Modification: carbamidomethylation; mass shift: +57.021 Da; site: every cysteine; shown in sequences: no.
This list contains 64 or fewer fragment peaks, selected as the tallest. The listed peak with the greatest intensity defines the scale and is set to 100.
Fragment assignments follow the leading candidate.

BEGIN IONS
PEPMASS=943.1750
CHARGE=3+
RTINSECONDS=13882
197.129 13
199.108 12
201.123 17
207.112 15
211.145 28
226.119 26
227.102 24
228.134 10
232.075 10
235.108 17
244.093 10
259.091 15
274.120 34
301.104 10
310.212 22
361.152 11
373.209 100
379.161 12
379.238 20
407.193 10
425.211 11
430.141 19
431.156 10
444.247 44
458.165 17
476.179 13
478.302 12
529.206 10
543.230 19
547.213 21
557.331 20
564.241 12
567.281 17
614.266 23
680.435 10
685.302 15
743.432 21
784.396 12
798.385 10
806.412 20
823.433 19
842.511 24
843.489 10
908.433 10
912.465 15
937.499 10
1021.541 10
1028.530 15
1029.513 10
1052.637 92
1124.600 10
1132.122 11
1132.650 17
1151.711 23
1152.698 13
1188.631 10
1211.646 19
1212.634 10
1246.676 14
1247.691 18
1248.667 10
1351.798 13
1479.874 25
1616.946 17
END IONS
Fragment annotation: internal VP (197.129); internal PE-28 (199.108); internal TV (201.123); internal SF-28 (207.112); internal PI (211.145); internal PE (227.102); internal SF (235.108); b3-18 (274.120); internal VPI (310.212); b4-18 (361.152); y3 (373.209); b4 (379.161); y4 (444.247); b5-17 (476.179); y9^2 (478.302); b6-17 (547.213); y5 (557.331); b6 (564.241); y7 (743.432); y8 (842.511); y10 (1052.637); y22^2 (1132.122); y11 (1151.711); y13 (1351.798); y15 (1479.874); y16 (1616.946)
Top hit: GSFSNASGLFEIHGATVVPIVSVLAPEK with an M+1 precursor (0.90)
Chemical formula: C129H204N32O39
Theoretical neutral mass: 2825.4963 Da
Explained intensity: 55%
Source protein: eIF-2-alpha kinase GCN2 (EIF2AK4, Q9P2K8)

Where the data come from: The sample was taken from Homo sapiens. Sample details: material: cell line; strain: OVCAR5. The digesting enzyme was trypsin. Ion dissociation was performed by HCD.